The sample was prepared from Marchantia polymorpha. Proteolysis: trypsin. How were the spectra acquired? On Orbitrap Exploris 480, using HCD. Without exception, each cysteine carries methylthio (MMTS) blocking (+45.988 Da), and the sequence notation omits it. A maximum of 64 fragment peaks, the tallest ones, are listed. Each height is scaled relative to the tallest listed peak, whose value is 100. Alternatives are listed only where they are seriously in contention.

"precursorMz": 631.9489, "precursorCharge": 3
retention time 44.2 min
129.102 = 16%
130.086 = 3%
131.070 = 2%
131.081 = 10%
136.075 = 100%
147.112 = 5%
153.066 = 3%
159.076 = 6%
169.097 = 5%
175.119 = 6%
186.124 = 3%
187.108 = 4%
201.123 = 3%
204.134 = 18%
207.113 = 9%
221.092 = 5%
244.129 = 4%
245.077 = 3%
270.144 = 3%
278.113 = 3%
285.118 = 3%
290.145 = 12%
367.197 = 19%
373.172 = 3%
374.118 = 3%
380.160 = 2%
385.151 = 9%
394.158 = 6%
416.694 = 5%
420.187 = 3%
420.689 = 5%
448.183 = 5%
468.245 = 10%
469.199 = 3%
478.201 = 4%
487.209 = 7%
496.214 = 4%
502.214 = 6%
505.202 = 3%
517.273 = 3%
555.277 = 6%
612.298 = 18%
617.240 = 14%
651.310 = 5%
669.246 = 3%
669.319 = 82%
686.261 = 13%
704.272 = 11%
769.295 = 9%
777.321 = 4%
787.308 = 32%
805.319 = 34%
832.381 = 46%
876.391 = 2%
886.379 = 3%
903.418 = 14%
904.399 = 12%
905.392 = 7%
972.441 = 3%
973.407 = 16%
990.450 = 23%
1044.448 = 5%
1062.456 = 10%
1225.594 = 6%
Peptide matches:
* KDEEDSTVSAYGGSTYGK [0.99]
PTMs: none | Formula: C79H120N20O34 | Monoisotopic mass: 1892.8276 Da | Bond coverage: 16 of 17 | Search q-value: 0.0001 | From protein: Uncharacterized protein (AXG93_1998s1250, A0A176VPV7) | Measured neutral mass: 1892.825 Da
Explained peaks:
129.10,y1-H2O
130.09,y1-NH3
131.08,int(SA-CO)
136.08,imm(Y)
147.11,y1
159.08,int(SA)
186.12,y2-H2O
187.11,y2-NH3
201.12,int(TV)
204.13,y2
221.09,int(YG)
244.13,b2
245.08,int(DE)
278.11,int(YGG)
367.20,y3
373.17,b3
374.12,int(DEE)
394.16,b7-H2O(2+)
416.69,y8(2+)
468.25,y4
487.21,b9-H2O(2+)
496.21,b9(2+)
502.21,b4
555.28,y5
612.30,y6
617.24,b5
651.31,y7-H2O
669.32,y7
686.26,b6-H2O
704.27,b6
777.32,a7
787.31,b7-H2O
805.32,b7
832.38,y8
886.38,b8-H2O
903.42,y9
972.44,y10-H2O
973.41,b9-H2O
990.45,y10
1044.45,b10-H2O
1062.46,b10